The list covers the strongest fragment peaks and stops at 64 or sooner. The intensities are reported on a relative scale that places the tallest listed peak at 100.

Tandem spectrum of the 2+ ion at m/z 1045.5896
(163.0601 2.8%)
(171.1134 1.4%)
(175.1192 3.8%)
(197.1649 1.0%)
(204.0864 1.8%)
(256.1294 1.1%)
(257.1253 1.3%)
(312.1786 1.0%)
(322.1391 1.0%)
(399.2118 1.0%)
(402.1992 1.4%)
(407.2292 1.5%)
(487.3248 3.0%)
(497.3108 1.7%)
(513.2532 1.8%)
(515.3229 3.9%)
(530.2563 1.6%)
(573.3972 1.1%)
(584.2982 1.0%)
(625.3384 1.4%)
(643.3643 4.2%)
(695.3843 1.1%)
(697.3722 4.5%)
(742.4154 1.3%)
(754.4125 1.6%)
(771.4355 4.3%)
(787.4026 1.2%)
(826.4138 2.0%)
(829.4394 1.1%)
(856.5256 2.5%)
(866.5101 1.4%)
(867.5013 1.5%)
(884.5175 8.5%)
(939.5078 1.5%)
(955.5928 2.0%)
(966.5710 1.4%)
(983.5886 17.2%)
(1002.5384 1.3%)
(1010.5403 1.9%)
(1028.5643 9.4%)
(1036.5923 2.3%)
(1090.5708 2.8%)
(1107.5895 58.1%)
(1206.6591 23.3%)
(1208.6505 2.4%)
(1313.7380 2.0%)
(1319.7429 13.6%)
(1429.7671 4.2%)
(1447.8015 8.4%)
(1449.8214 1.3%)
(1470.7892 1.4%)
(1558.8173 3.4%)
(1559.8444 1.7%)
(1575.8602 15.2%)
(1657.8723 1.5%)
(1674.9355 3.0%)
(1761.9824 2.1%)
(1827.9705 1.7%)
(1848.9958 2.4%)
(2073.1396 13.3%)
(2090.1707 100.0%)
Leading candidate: KISSVQQIVPALELANSHR
Estimated probability: 99%
Theoretical neutral mass: 2089.1644 Da
Precursor mass error: +0.1 ppm
Explained intensity: 81%
Backbone bonds with an ion: 15 of 18
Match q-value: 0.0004
Taxon: Nematostella vectensis
Order taken from the database: K1-I2, L14-A15
Assigned peaks: precursor (2090.17) | y10 (1107.59) | y11 (1206.66) | b9 (983.59) | y14 (1575.86) | y12 (1319.74) | b8 (884.52) | y13 (1447.80) | y6 (697.37) | b7 (771.44) | b5 (515.32) | y1 (175.12) | y15 (1674.94) | a5 (487.32) | y10-NH3 (1090.57) | a8 (856.53) | y17 (1849.00) | precursor-H2O++ (1036.59) | y7 (826.41) | a9 (955.59) | y9 (1010.54) | y4 (513.25) | b5-H2O (497.31) | b7-NH3 (754.41) | b8-NH3 (867.50) | y8 (939.51) | b9-NH3 (966.57) | b8-H2O (866.51) | int. SSVQ (402.20) | int. QQ (257.13) | y3 (399.21) | y2 (312.18)

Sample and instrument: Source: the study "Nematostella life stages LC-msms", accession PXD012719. Organism(s): Nematostella vectensis. The sample was digested using trypsin. Data acquired on Q Exactive. Processing: isotope clusters collapsed and converted to charge 1; other peaks left as measured.